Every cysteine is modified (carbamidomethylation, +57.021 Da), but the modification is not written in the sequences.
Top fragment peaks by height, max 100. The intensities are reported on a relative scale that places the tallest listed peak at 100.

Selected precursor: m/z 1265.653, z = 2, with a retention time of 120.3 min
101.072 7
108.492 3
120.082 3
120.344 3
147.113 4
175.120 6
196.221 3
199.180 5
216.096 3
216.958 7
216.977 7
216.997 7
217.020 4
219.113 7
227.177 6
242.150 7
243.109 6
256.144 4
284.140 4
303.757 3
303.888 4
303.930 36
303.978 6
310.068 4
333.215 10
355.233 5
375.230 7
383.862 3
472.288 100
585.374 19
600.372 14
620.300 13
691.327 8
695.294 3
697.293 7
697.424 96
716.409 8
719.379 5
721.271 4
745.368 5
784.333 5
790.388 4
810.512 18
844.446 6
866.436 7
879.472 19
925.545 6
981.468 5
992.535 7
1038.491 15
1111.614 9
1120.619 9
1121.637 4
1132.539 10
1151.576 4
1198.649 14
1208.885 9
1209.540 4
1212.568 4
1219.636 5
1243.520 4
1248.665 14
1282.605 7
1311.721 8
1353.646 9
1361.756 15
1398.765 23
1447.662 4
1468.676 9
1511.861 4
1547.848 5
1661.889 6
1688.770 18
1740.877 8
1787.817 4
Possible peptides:
1) FALQCAVDNISLSWDLPPGLSVK | firm
Mods: only the fixed ones | Explained intensity: 32% | Backbone bonds with an ion: 14 of 22 | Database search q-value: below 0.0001 | Protein's organism: Mus musculus | Measured neutral mass: 2529.291 Da | Order not fixed by the main ion series: F1-A2, L3-A6, D8-N9, P18-L20, S21-V22
Fragment ions:
ion	m/z
y7	697.424
y13	1398.765
y8	810.512
y11	1198.649
y6	600.372
b10	1132.539
y3	333.215
y10	1111.614
b6	691.327
y12	1311.721
imm Q	101.072
b2	219.113
y9	925.545
y14	1511.861
b7	790.388
y1	147.113
imm F	120.082
Looks chimeric with: ILQSSSEVGYDAMLGDFVNMVEK (2+, m/z 1266.60): b2 227.177, b3 355.233, y6 719.379, b8 844.446, y8 981.468, y9 1038.491, y10 1151.576, y13 1468.676, y15 1688.770

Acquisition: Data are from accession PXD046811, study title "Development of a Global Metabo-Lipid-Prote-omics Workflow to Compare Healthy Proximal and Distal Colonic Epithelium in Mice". The sample was sourced from Mus musculus. Sample details: genotype: wild type; health: healthy. The digesting enzyme was trypsin. Fragment spectra were generated by HCD and measured on Q Exactive HF-X.